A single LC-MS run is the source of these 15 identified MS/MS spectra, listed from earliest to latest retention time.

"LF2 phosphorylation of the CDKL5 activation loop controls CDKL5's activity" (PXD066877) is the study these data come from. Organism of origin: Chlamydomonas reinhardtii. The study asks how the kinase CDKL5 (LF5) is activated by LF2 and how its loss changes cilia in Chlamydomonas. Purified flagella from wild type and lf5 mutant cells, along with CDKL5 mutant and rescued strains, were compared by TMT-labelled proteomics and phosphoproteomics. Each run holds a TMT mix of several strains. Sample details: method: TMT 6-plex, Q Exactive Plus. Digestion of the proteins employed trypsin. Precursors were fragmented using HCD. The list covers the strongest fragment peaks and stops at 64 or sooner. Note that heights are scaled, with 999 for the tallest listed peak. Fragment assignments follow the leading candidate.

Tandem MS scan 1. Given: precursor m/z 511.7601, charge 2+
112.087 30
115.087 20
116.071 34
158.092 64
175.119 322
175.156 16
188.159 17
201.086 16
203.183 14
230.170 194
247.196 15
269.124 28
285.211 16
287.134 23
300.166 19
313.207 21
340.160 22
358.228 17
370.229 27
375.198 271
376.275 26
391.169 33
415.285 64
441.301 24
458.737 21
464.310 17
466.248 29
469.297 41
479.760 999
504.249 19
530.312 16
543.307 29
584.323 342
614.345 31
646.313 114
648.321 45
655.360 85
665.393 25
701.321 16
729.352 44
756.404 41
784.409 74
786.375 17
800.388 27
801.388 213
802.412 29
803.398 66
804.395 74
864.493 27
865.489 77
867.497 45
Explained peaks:
y1 +R 175.119
y3 +AE 375.198
y6 +GVD 646.313
b4 648.321
y1-NH3 158.092
y2-NH3 287.134
b2-CH4SO 370.229
b3-CH4SO 469.297
b4-CH4SO 584.323
b5-CH4SO 655.360
b6-CH4SO 784.409
precursor-CH4SO^2 479.760
imm. R-NH3 112.087
whole tag 230.170
Candidates, best first:
1) [TMT6plex]-M[Oxidation]GVDAER [confident, 98%]
Calculated monoisotopic mass: 1021.5065 Da; Intensity explained: 68%; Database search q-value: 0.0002

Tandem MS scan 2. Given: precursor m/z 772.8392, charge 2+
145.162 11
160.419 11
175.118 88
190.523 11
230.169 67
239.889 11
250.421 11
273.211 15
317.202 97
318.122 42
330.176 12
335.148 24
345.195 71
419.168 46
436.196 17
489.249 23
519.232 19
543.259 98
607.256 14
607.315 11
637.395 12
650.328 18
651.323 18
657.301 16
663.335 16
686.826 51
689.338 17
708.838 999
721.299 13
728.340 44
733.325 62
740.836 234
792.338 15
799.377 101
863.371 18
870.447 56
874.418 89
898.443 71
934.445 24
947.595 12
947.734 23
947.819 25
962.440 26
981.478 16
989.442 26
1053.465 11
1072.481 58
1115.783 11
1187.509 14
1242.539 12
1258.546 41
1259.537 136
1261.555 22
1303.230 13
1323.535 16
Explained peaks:
y1 +R 175.118
y2 +C[Carbamidomethyl] 335.148
y3 +T 436.196
b1 +[TMT6plex]-D 345.195
b3 +M[Oxidation]D 607.256
b4 +N 721.299
b5 +A 792.338
b6 +A 863.371
b7 +V 962.440
y2-NH3 318.122
y3-NH3 419.168
y4-CH4SO 519.232
y6-CH4SO 689.338
y8-CH4SO 874.418
y9-CH4SO 989.442
b3-CH4SO 543.259
b4-CH4SO 657.301
b5-CH4SO 728.340
b6-CH4SO 799.377
b7-CH4SO 898.443
a1 317.202
a7 934.445
precursor-CH4SO^2 740.836
whole tag 230.169
Candidates, best first:
1) [TMT6plex]-DM[Oxidation]DNAAVM[Oxidation]TC[Carbamidomethyl]R [confident, 99%]
Calculated monoisotopic mass: 1543.6632 Da; Intensity explained: 42%; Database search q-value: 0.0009

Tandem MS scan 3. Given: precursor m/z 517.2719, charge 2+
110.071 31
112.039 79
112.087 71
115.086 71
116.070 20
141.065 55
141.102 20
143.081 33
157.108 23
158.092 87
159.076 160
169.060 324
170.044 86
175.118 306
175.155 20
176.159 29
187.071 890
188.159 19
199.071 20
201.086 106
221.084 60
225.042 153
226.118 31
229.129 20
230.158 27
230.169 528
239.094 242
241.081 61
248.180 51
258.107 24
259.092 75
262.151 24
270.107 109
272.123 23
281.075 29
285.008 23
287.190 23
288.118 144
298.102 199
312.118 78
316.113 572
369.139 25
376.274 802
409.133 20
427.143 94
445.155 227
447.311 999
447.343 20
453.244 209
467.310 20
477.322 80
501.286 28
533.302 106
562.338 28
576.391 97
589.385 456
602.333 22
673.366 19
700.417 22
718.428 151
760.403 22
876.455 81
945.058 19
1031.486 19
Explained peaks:
y1 +K[TMT6plex] 376.274
y2 +A 447.311
y4 +AA 589.385
y5 +E 718.428
b2 +[Acetyl]-SG 187.071
b3 +E 316.113
b4 +E 445.155
y5-H2O 700.417
b2-H2O 169.060
b3-H2O 298.102
b4-H2O 427.143
a2 159.076
a3 288.118
int. AA-CO 115.086
int. AA 143.081
int. EA 201.086
int. EE-H2O 241.081
int. EE 259.092
int. EAA 272.123
whole tag 230.169
Candidates, best first:
1) [Acetyl]-SGEEAAAK[TMT6plex] [confident, 99%]
Calculated monoisotopic mass: 1032.5290 Da; Intensity explained: 70%; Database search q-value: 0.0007

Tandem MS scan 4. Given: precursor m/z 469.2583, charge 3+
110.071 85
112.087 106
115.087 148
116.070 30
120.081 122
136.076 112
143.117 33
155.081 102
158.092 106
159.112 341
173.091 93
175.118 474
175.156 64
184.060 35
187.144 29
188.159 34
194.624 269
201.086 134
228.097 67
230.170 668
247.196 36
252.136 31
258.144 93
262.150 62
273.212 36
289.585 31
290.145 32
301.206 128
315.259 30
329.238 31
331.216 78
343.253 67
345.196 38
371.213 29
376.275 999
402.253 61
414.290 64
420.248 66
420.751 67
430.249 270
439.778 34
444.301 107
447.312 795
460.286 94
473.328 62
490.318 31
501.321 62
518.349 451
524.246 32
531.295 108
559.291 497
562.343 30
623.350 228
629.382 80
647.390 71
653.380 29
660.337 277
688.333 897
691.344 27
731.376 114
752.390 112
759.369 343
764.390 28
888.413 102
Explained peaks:
y1 +K[TMT6plex] 376.275
y2 +A 447.312
y3 +A 518.349
y4 +E 647.390
b1 +[TMT6plex]-A 301.206
b2 +E 430.249
b3 +E 559.291
b4 +E 688.333
b5 +A 759.369
b6 +E 888.413
y3-NH3 501.321
y4-H2O 629.382
a1 273.212
a2 402.253
a3 531.295
a4 660.337
a5 731.376
int. EA-CO 173.091
int. EA 201.086
whole tag 230.170
Candidates, best first:
1) [TMT6plex]-AEEEAEAAK[TMT6plex] [confident, 99%]
Calculated monoisotopic mass: 1404.7502 Da; Intensity explained: 62%; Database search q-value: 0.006

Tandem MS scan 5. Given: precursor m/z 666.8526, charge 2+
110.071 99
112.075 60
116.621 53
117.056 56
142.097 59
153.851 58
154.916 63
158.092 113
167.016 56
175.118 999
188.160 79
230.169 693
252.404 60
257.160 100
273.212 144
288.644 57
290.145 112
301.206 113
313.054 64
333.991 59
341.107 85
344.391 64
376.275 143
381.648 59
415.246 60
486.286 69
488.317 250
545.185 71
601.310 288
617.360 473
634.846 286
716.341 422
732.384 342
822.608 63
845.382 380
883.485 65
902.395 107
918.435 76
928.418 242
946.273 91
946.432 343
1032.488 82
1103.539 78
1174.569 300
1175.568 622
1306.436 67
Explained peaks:
y1 +R 175.118
y4 +TLV 488.317
y5 +E 617.360
y6 +D 732.384
y9 +NAD 1032.488
b1 +[TMT6plex]-A 301.206
b2 +N 415.246
b3 +A 486.286
b4 +D 601.310
b5 +D 716.341
b6 +E 845.382
b7 +T 946.432
y1-NH3 158.092
y2-NH3 257.160
b7-H2O 928.418
a1 273.212
a7 918.435
whole tag 230.169
Candidates, best first:
1) [TMT6plex]-ANADDETLVR [confident, 99%]
Calculated monoisotopic mass: 1331.6884 Da; Intensity explained: 63%; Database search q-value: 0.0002

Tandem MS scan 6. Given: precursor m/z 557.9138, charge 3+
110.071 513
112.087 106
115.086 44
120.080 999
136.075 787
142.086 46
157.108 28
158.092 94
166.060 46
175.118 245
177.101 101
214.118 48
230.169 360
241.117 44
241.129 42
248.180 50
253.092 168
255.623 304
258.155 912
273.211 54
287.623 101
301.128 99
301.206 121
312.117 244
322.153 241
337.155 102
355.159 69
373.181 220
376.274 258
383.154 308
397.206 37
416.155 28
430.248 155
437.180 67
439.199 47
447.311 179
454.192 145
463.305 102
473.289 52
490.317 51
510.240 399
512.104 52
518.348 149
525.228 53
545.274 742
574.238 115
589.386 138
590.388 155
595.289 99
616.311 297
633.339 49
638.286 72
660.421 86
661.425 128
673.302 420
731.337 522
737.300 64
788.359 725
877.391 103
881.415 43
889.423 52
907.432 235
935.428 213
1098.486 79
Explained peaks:
y1 +R 175.118
y2 +M[Oxidation] 322.153
y3 +D 437.180
y4 +H 574.238
y4^2 287.623
y5 +Y 737.300
b1 +[TMT6plex]-A 301.206
b2 +E 430.248
b3 +D 545.274
b4 +A 616.311
b5 +D 731.337
b6 +G 788.359
b7 +F 935.428
b8 +Y 1098.486
y1-H2O 157.108
y1-NH3 158.092
y2-CH4SO 258.155
y3-CH4SO 373.181
y4-CH4SO 510.240
y4-CH4SO^2 255.623
y5-CH4SO 673.302
y7-CH4SO 877.391
a1 273.211
a7 907.432
int. HD 253.092
int. YH 301.128
int. YHD 416.155
imm. H 110.071
imm. R-NH3 112.087
imm. F 120.080
imm. Y 136.075
whole tag 230.169
Candidates, best first:
1) [TMT6plex]-AEDADGFYHDM[Oxidation]R [confident, 99%]
Calculated monoisotopic mass: 1670.7198 Da; Intensity explained: 75%; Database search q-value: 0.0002

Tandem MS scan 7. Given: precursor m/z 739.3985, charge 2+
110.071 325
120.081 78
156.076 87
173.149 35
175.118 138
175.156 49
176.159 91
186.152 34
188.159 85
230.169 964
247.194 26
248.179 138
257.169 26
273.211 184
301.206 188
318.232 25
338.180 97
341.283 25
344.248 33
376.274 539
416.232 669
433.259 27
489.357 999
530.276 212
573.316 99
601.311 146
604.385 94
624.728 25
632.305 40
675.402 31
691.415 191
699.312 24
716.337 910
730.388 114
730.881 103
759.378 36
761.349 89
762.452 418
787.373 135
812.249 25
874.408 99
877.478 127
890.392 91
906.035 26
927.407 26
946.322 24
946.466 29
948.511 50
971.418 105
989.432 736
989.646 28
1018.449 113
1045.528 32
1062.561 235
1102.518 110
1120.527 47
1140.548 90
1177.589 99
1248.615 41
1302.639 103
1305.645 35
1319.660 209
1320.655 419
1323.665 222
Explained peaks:
y1 +K[TMT6plex] 376.274
y2 +L 489.357
y3 +D 604.385
y4 +S 691.415
y5 +A 762.452
y6 +D 877.478
y7 +A 948.511
y8 +N 1062.561
y9 +D 1177.589
b1 +[TMT6plex]-A 301.206
b2 +D 416.232
b3 +N 530.276
b4 +A 601.311
b5 +D 716.337
b6 +A 787.373
b7 +S 874.408
b8 +D 989.432
b9 +L 1102.518
y8-NH3 1045.528
b5-NH3 699.312
b8-H2O 971.418
a1 273.211
a4 573.316
a6 759.378
precursor-H2O^2 730.388
precursor-NH3^2 730.881
whole tag 230.169
Candidates, best first:
1) [TMT6plex]-ADNADASDLK[TMT6plex] [confident, 99%]
Calculated monoisotopic mass: 1476.7826 Da; Intensity explained: 72%; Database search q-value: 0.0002

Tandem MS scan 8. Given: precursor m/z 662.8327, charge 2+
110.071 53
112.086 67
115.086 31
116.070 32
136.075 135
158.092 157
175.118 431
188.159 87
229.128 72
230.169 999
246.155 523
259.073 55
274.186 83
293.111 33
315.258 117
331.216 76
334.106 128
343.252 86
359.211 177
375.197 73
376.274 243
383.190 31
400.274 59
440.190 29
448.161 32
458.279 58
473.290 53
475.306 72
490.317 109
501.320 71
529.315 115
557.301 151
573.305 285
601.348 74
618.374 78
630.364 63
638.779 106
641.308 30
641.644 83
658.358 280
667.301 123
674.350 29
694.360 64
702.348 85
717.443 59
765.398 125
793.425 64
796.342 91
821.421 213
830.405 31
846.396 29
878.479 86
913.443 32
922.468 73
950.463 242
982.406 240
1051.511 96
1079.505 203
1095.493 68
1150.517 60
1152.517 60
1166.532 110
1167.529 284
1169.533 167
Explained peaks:
y1 +R 175.118
y2 +A 246.155
y3 +E 375.197
y5 +YE 667.301
y6 +E 796.342
y8 +GE 982.406
b1 +[TMT6plex]-L 343.252
b2 +G 400.274
b3 +E 529.315
b4 +E 658.358
b5 +Y 821.421
b6 +E 950.463
b7 +E 1079.505
y1-NH3 158.092
y2-NH3 229.128
a1 315.258
a3 501.320
a4 630.364
a5 793.425
a6 922.468
a7 1051.511
int. EY 293.111
imm. R-NH3 112.086
imm. Y 136.075
whole tag 230.169
Candidates, best first:
1) [TMT6plex]-LGEEYEEAR [confident, 99%]
Calculated monoisotopic mass: 1323.6510 Da; Intensity explained: 57%; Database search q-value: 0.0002

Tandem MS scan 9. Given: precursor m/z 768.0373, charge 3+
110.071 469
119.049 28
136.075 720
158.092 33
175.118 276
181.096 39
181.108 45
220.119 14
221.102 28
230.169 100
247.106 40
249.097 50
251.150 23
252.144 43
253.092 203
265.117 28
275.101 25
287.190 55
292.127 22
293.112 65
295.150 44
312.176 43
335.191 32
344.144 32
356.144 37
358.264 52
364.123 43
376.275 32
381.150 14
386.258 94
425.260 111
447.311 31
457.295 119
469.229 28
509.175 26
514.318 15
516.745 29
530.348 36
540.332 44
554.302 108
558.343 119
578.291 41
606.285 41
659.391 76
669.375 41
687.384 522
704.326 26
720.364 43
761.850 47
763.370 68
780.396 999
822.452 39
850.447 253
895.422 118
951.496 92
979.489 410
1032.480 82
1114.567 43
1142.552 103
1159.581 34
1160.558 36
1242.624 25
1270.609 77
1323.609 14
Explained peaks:
y1 +R 175.118
y2 +H 312.176
y3 +L 425.260
y4 +E 554.302
y6 +PE 780.396
y7 +D 895.422
y8 +H 1032.480
y8^2 516.745
y10 +YQ 1323.609
b1 +[TMT6plex]-G 287.190
b2 +V 386.258
b3 +A 457.295
b4 +T 558.343
b5 +E 687.384
b6 +Y 850.447
b7 +E 979.489
b8 +Y 1142.552
b9 +Q 1270.609
b11^2 +HD 761.850
y1-NH3 158.092
y2-NH3 295.150
y6-NH3 763.370
b4-H2O 540.332
b5-H2O 669.375
a2 358.264
a4 530.348
a5 659.391
a6 822.452
a7 951.496
int. LH 251.150
int. HD 253.092
int. EY-CO 265.117
int. EY-H2O 275.101
int. YQ 292.127
int. EY 293.112
int. PEE 356.144
int. QHD 381.150
int. PEEL 469.229
int. PEELH 606.285
imm. H 110.071
imm. Y 136.075
whole tag 230.169
Candidates, best first:
1) [TMT6plex]-GVATEYEYQHDPEELHR [confident, 99%]
Calculated monoisotopic mass: 2301.0865 Da; Intensity explained: 89%; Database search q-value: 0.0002

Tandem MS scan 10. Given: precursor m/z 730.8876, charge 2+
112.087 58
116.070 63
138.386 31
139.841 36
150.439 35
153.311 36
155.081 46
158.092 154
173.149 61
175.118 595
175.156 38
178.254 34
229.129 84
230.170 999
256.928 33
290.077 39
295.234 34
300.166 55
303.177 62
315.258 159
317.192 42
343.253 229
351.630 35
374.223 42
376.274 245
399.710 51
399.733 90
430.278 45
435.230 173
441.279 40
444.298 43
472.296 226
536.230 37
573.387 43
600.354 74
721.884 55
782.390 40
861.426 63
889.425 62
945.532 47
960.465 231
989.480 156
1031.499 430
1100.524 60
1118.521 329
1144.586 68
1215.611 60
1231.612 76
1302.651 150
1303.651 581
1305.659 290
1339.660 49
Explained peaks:
y1 +R 175.118
y3 +AA 317.192
y4 +I 430.278
y8 861.426
y9 +Q 989.480
y10 +E 1118.521
b1 +[TMT6plex]-L 343.253
b2 +E 472.296
b3 +Q 600.354
b5 +EC[Carbamidomethyl] 889.425
b6 +A 960.465
b7 +A 1031.499
b8 +I 1144.586
b9 +A 1215.611
y1-NH3 158.092
y2-NH3 229.129
y3-NH3 300.166
a1 315.258
a2 444.298
precursor-H2O^2 721.884
int. EC[Carbamidomethyl] 290.077
imm. R-NH3 112.087
whole tag 230.170
Candidates, best first:
1) [TMT6plex]-LEQEC[Carbamidomethyl]AAIAAR [confident, 99%]
Calculated monoisotopic mass: 1459.7656 Da; Intensity explained: 62%; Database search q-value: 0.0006

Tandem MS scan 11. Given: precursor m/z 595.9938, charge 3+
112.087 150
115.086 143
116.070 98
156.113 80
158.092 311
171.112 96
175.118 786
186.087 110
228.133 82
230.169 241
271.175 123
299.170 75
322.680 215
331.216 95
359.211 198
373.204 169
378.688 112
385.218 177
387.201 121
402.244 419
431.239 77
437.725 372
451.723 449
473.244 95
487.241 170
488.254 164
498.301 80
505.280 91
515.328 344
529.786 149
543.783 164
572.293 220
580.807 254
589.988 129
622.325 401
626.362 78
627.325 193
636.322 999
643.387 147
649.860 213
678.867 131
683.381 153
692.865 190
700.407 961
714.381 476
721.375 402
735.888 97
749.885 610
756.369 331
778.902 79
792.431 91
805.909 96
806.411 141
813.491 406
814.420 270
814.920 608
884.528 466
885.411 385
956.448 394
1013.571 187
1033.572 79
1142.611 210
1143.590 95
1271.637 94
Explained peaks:
y1 +R 175.118
y4 +GGL 402.244
y5 +L 515.328
y6 +Q 643.387
y7 +G 700.407
y8 +L 813.491
y9 +A 884.528
y10 +E 1013.571
y11 +E 1142.611
y12^2 +R 649.860
y13^2 +E 714.381
b1 +[TMT6plex]-E 359.211
b2 +E 488.254
b3^2 +R 322.680
b4^2 +E 387.201
b5^2 +E 451.723
b6^2 +A 487.241
b7^2 +L 543.783
b8 +G 1143.590
b8^2 572.293
b9 +Q 1271.637
b9^2 636.322
b10^2 +L 692.865
b11^2 +G 721.375
b12^2 +G 749.885
y1-NH3 158.092
y2-NH3 271.175
y4-NH3 385.218
y5-NH3 498.301
y6-NH3 626.362
y7-NH3 683.381
b3-NH3 627.325
b4-NH3 756.369
b4-NH3^2 378.688
b5-NH3 885.411
b6-NH3 956.448
a1 331.216
precursor-H2O^3 589.988
int. LG 171.112
int. GQ 186.087
int. LGG 228.133
int. LGQ 299.170
imm. R-NH3 112.087
whole tag 230.169
Candidates, best first:
1) [TMT6plex]-EEREEALGQLGGLR [confident, 99%]
Calculated monoisotopic mass: 1784.9584 Da; Intensity explained: 77%; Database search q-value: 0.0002

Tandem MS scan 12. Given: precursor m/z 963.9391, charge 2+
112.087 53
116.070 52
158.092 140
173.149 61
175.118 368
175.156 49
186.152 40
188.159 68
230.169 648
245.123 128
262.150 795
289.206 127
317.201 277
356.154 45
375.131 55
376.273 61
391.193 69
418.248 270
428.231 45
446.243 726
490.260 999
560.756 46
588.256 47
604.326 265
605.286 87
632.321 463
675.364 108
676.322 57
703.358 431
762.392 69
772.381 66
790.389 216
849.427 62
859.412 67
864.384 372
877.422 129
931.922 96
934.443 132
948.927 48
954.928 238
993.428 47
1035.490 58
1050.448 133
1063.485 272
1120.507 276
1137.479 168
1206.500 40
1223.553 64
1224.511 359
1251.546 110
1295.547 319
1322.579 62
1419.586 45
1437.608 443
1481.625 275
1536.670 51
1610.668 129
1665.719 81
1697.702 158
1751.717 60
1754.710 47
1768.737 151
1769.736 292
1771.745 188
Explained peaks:
y1 +R 175.118
y2 +S 262.150
y3 +E 391.193
y4 +V 490.260
y5 +D 605.286
y6 +A 676.322
y8 +GM 864.384
y9 +E 993.428
y10 +G 1050.448
y11 +S 1137.479
y12 +S 1224.511
y13 +A 1295.547
y14 +W 1481.625
y15 +E 1610.668
b1 +[TMT6plex]-S 317.201
b2 +E 446.243
b3 +W 632.321
b4 +A 703.358
b5 +S 790.389
b6 +S 877.422
b7 +G 934.443
b8 +E 1063.485
b9 +G 1120.507
b10 +M 1251.546
b11 +A 1322.579
b12 +D 1437.608
b13 +V 1536.670
b14 +E 1665.719
y1-NH3 158.092
y2-NH3 245.123
y5-NH3 588.256
y12-H2O 1206.500
b2-H2O 428.231
b5-H2O 772.381
b6-H2O 859.412
b12-H2O 1419.586
a1 289.206
a2 418.248
a3 604.326
a4 675.364
a5 762.392
a6 849.427
a8 1035.490
a10 1223.553
precursor-H2O^2 954.928
int. GEGM 375.131
imm. R-NH3 112.087
whole tag 230.169
Candidates, best first:
1) [TMT6plex]-SEWASSGEGMADVESR [confident, 99%]
Calculated monoisotopic mass: 1925.8628 Da; Intensity explained: 88%; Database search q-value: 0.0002

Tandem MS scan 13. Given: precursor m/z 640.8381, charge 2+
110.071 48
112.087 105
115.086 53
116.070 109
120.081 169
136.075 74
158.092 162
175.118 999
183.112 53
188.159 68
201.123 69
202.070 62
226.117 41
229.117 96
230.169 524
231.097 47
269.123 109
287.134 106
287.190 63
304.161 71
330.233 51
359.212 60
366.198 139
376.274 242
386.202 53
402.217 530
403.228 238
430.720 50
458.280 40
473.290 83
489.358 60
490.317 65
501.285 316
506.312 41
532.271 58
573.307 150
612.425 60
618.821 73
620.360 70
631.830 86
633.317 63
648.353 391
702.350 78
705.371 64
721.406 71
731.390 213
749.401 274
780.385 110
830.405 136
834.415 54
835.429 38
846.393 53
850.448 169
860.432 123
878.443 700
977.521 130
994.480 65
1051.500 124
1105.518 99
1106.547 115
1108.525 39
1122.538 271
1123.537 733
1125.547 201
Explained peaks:
y1 +R 175.118
y2 +E 304.161
y3 +V 403.228
y4 +E 532.271
y5 +T 633.317
y6 +F 780.385
y8 +DV 994.480
b1 +[TMT6plex]-G 287.190
b2 +D 402.217
b3 +V 501.285
b4 +F 648.353
b5 +T 749.401
b6 +E 878.443
b8 +VE 1106.547
y1-NH3 158.092
y2-NH3 287.134
y3-NH3 386.202
b5-H2O 731.390
b6-H2O 860.432
a3 473.290
a4 620.360
a5 721.406
a6 850.448
precursor-H2O^2 631.830
int. EV-CO 201.123
int. EV 229.117
int. TE 231.097
imm. R-NH3 112.087
imm. F 120.081
whole tag 230.169
Candidates, best first:
1) [TMT6plex]-GDVFTEVER [confident, 99%]
Calculated monoisotopic mass: 1279.6611 Da; Intensity explained: 63%; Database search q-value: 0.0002

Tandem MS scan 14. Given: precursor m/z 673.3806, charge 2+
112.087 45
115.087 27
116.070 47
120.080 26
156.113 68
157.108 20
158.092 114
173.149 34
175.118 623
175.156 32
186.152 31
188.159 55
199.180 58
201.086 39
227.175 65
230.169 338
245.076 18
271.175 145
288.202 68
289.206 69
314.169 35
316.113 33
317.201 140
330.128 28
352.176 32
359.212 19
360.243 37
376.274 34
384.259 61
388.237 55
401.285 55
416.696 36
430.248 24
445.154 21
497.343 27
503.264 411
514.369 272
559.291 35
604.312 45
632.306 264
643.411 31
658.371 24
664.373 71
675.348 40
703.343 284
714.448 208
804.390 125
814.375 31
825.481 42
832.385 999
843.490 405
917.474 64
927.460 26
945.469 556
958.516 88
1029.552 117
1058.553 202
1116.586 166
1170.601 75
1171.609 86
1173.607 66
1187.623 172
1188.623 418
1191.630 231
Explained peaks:
y1 +R 175.118
y2 +L 288.202
y3 +L 401.285
y4 +L 514.369
y5 +E 643.411
y6 +A 714.448
y7 +E 843.490
y8 +D 958.516
y9 +A 1029.552
b1 +[TMT6plex]-S 317.201
b2 +A 388.237
b3 +D 503.264
b4 +E 632.306
b5 +A 703.343
b6 +E 832.385
b7 +L 945.469
b8 +L 1058.553
y1-H2O 157.108
y1-NH3 158.092
y2-NH3 271.175
y3-NH3 384.259
y4-NH3 497.343
y7-H2O 825.481
b6-H2O 814.375
b7-H2O 927.460
a1 289.206
a2 360.243
a4 604.312
a5 675.348
a6 804.390
a7 917.474
precursor-H2O^2 664.373
int. LL-CO 199.180
int. EA 201.086
int. LL 227.175
int. DE 245.076
int. AEL 314.169
int. ADE 316.113
int. EAE 330.128
int. DEAE 445.154
imm. R-NH3 112.087
whole tag 230.169
Candidates, best first:
1) [TMT6plex]-SADEAELLLR [confident, 99%]
Calculated monoisotopic mass: 1344.7452 Da; Intensity explained: 79%; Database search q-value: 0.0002

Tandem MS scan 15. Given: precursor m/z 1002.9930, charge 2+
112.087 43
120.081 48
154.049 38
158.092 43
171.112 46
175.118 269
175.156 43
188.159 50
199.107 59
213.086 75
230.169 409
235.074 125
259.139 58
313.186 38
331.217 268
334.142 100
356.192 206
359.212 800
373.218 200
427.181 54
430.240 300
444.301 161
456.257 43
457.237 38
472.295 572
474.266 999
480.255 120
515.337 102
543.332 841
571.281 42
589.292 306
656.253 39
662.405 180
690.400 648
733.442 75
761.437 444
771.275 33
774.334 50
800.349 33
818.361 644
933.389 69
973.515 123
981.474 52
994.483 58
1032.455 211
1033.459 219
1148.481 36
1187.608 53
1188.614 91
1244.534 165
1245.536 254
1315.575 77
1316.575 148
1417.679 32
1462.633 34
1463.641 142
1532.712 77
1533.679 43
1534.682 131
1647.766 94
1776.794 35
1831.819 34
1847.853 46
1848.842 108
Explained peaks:
y1 +R 175.118
y3 +PT 373.218
y4 +T 474.266
y5 +D 589.292
y8 +GGD 818.361
y9 +D 933.389
y10 +V 1032.455
y12 +PD 1244.534
y13 +A 1315.575
y14 +F 1462.633
y15 +A 1533.679
b1 +[TMT6plex]-E 359.212
b2 +L 472.295
b3 +A 543.332
b4 +F 690.400
b5 +A 761.437
b7 +PD 973.515
b9 +VD 1187.608
y1-NH3 158.092
y2-NH3 259.139
y3-NH3 356.192
y4-H2O 456.257
y4-NH3 457.237
y5-H2O 571.281
y8-H2O 800.349
a1 331.217
a2 444.301
a3 515.337
a4 662.405
a5 733.442
int. TP-CO 171.112
int. TP 199.107
int. PD 213.086
int. PDVD 427.181
imm. R-NH3 112.087
imm. F 120.081
whole tag 230.169
y10 13C 1033.459
Candidates, best first:
1) [TMT6plex]-ELAFAPDVDGGDDTPTR [confident, 99%]
Calculated monoisotopic mass: 2003.9639 Da; Intensity explained: 79%; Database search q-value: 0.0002